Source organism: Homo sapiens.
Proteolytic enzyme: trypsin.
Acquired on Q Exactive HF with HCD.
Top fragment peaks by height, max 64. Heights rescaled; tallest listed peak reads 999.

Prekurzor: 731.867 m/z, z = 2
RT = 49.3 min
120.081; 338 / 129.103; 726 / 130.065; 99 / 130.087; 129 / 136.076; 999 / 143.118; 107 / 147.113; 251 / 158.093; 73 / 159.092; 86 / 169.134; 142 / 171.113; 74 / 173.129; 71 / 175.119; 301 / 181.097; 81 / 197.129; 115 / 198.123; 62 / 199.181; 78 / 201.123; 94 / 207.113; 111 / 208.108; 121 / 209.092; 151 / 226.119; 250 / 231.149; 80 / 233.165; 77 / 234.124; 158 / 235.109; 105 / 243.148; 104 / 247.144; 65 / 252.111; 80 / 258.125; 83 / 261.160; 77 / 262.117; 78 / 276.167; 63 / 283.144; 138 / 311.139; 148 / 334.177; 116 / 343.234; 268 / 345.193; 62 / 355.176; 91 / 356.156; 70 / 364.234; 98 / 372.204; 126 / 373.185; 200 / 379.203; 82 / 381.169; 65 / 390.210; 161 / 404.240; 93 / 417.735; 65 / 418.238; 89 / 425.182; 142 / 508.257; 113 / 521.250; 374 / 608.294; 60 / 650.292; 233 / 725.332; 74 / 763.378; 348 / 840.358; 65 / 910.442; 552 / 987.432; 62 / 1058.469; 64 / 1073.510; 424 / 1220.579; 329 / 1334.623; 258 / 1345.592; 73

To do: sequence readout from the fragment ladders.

For the precursor at m/z 731.867 in charge state 2+, the neutral mass is 1461.719 Da.

y series, C-terminal residue first, counted from water plus a proton (19.018):
y1 175.119: +156.101 = R
y2 276.167: +101.048 = T
y4 521.250: +245.083 = possibly M + N (order not shown)
y5 650.292: +129.042 = E
y6 763.378: +113.086 = L/I
y7 910.442: +147.064 = F
y9 1220.579: +310.137 = possibly F + Y (order not shown)
y10 1334.623: +114.044 = N
Spacing between the final y ion and MH+: 128.10 = K

b ions, from the N-terminus, starting at a proton (1.007):
b2 243.148: +242.141 = possibly E + L/I, or K + N (order not shown)
b3 390.210: +147.062 = F
b? 1073.510: +683.300 = an unread stretch
Whole peptide (MH+, less water) minus the last b ion: 371.21 = an unread stretch

The complement of y 910.442 lies 163.08 from b 390.210: Y
The complement of y 521.250 lies 131.03 from b 1073.510: M
The complement of y 276.167 lies 114.06 from b 1073.510: N

Match: KNFYFLEMNTR, calculated mass 1461.707 Da. The ladders do not distinguish L from I.

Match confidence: near certain
Peak labels: [(175.119, "y1"), (276.167, "y2"), (521.250, "y4"), (650.292, "y5"), (763.378, "y6"), (910.442, "y7"), (1220.579, "y9"), (1334.623, "y10"), (243.148, "b2"), (390.210, "b3"), (1073.510, "b8"), (158.093, "y1-17"), (226.119, "b2-17"), (372.204, "b3-18"), (373.185, "b3-17"), (233.165, "internal-FL-28"), (234.124, "internal-NF-28"), (261.160, "internal-FL"), (262.117, "internal-NF"), (283.144, "internal-FY-28"), (311.139, "internal-FY"), (425.182, "internal-NFY"), (120.081, "F immonium"), (136.076, "Y immonium")]